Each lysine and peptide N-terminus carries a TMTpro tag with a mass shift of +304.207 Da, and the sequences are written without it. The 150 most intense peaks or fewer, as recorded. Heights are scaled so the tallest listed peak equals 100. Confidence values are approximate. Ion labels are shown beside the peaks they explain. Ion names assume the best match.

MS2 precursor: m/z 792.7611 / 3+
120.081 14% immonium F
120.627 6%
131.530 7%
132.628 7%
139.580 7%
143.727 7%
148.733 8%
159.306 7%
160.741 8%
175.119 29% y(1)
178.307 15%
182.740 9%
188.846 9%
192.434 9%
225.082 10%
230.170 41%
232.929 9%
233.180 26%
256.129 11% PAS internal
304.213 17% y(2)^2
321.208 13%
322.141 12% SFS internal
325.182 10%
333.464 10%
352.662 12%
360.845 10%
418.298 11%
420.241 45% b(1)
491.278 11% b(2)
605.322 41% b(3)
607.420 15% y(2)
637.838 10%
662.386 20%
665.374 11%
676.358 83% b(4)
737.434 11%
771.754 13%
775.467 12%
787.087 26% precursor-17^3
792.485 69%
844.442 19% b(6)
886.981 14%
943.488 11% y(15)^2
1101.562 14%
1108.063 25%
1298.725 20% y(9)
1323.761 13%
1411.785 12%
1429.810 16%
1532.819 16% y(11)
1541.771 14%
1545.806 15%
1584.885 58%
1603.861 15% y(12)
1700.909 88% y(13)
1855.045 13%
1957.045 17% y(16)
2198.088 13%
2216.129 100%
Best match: DANAPASFSSSSTLEKR (prob. 99%)
Mods: only the fixed ones | Monoisotopic mass: 2375.2578 Da | Precursor mass error: +1.5 ppm | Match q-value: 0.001 | Protein's organism: Mus musculus | Neutral mass: 2375.261 Da

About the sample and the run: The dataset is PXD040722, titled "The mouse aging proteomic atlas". Sample species: Mus musculus. Digestion: trypsin. The instrument used was Orbitrap Fusion Lumos.